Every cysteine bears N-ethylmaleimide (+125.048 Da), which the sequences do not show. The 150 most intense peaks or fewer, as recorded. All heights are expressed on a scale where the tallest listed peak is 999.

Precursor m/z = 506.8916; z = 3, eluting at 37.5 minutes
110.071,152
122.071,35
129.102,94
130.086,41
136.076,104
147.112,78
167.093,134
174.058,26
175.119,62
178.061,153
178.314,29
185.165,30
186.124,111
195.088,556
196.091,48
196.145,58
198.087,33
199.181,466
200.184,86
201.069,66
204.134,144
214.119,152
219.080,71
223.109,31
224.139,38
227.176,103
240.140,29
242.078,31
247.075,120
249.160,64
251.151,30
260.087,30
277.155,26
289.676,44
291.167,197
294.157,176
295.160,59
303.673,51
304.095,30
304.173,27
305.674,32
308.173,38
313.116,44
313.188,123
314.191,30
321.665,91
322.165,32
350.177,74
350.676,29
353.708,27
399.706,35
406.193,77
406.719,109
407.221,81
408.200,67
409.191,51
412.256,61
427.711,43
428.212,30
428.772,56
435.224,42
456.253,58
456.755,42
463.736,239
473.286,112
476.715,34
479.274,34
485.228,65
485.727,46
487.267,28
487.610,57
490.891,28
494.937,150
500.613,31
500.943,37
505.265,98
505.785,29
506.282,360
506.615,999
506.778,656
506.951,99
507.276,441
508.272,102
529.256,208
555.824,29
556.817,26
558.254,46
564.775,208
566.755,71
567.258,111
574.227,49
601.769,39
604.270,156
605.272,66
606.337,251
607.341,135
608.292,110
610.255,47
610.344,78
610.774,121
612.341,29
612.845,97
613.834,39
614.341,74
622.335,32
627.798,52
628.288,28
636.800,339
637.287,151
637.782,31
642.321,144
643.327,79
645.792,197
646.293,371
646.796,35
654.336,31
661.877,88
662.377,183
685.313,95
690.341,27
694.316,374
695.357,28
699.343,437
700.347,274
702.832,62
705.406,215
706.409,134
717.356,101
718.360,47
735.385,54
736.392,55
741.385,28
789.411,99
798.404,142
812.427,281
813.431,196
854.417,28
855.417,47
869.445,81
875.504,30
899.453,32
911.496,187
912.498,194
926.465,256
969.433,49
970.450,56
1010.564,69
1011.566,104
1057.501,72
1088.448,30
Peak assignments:
175.119 y1 +R
473.286 y4 +GLQ
610.344 y5 +H
305.674 y5^2+
741.385 y6 +M
798.404 y7 +G
399.706 y7^2+
869.445 y8 +A
435.224 y8^2+
926.465 y9 +G
463.736 y9^2+
1057.501 y10 +M
529.256 y10^2+
564.775 y11^2+ +A
608.292 y12^2+ +S
636.800 y13^2+ +G
694.316 y14^2+ +D
247.075 b2 +MD
304.095 b3 +G
456.253 y4-NH3
627.798 y13-H2O^2+
628.288 y13-NH3^2+
685.313 y14-H2O^2+
219.080 a2
242.078 internal DGS-H2O
260.087 internal DGS
308.173 internal HGL
110.071 Imm-H
Proposed peptide: MDGSAMGAGMHGLQR 99%
PTMs: none | Elemental formula: C59H99N21O20S3 | Theoretical neutral mass: 1517.6537 Da | Error: -0.5 ppm | Matched intensity: 19% | Measured neutral mass: 1517.653 Da
Probable co-eluting peptide: GHVNVVVIGHVDSGK [z=3] - y1 147.112, b2 195.088, y2 204.134, y3 291.167, b3 294.157, y4 406.193, b4 408.200, y5 505.265, b6 606.337, y6 642.321, y7 699.343, b7 705.406, y8 812.427, y9 911.496, y10 1010.564

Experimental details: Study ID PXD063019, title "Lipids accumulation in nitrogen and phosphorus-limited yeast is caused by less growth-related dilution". Organisms in this study: Yarrowia lipolytica and Rhodotorula toruloides. Digestion enzyme: trypsin. Fragmentation technique: HCD.